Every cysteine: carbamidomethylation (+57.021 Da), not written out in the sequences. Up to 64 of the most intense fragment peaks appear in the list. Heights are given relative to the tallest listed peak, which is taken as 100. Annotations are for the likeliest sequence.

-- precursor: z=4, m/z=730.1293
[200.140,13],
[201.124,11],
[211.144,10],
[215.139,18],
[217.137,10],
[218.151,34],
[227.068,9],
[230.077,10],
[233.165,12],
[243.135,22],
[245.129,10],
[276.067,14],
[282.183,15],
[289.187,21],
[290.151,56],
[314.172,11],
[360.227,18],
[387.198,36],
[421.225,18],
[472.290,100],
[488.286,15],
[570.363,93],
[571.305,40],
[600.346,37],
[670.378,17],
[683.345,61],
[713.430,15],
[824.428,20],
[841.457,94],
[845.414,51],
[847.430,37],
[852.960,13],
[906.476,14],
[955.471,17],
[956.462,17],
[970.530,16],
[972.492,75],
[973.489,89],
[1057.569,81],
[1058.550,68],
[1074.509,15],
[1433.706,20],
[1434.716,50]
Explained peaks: 200.140 (b2); 201.124 (y2-NH3); 211.144 (int. PL); 215.139 (int. EI-CO); 218.151 (y2); 243.135 (int. EI); 276.067 (int. DC); 282.183 (int. PLA); 289.187 (y3); 314.172 (int. IEA); 360.227 (y4); 421.225 (b8(2+)); 488.286 (int. KPVY); 570.363 (y6); 571.305 (b5); 670.378 (b6); 824.428 (b8-NH3); 841.457 (b8); 845.414 (y8); 955.471 (b9-NH3); 956.462 (y9-NH3); 972.492 (b9); 973.489 (y9); 1058.550 (y20-H2O(2+)); 1074.509 (y10); 1433.706 (y13)
Peptide: KAEEIVNGMIEAAKPVYTQDCPLAAAK (0.99)
Formula: C127H209N33O41S2
Theoretical neutral mass: 2916.4725 Da
Mass error: +5.3 ppm
Cleavages seen: 13 of 26
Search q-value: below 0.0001

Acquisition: The specimen is from Mus musculus. Protease: trypsin. Note that the instrument was Q Exactive.